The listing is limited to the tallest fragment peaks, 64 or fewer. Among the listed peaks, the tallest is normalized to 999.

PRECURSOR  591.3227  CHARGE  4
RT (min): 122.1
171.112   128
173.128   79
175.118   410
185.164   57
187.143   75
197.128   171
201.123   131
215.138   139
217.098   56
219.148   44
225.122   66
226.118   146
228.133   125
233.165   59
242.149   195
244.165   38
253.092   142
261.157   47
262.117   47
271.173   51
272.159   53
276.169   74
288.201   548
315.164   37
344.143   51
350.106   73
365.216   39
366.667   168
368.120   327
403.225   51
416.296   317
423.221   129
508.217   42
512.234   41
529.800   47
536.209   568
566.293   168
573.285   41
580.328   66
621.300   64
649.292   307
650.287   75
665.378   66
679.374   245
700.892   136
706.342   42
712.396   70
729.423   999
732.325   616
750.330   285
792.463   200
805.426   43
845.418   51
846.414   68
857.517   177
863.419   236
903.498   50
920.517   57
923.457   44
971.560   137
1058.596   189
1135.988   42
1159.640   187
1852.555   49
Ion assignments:
175.118,y1
288.201,y2
416.296,y3
729.423,y6
365.216,y6^2
857.517,y7
971.560,y8
1058.596,y9
529.800,y9^2
1159.640,y10
580.328,y10^2
665.378,y12^2
700.892,y13^2
253.092,b2
368.120,b3
536.209,b5
649.292,b6
750.330,b7
863.419,b8
271.173,y2-17
712.396,y6-17
350.106,b3-18
732.325,b7-18
366.667,b7-18^2
845.418,b8-18
621.300,a6
171.112,int VA
187.143,int LT-28
197.128,int LT-18
215.138,int LT
228.133,int VAG
242.149,int AGL
272.159,int GLT
Proposed peptides:
1. HDDPALTLVAGLTSNKPTDKLR [almost certain, 99%]
Modified residues: none
Formula: C102H172N30O34
Theoretical neutral mass: 2361.2652 Da
Cleavages seen: 16 of 21
From protein: Pyridoxal-dependent decarboxylase domain-containing protein 1 (PDXDC1, Q6P996)
Taxon: Homo sapiens
Neutral mass: 2361.262 Da

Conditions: Taxonomy: Homo sapiens. Conditions of this sample: material: colon mucosa biopsy; clinical group: rheumatoid arthritis, gastrointestinal healthy; method: label-free LC-MS/MS, Q Exactive Plus, positive DDA. The enzyme used for digestion was trypsin. Fragmentation: HCD.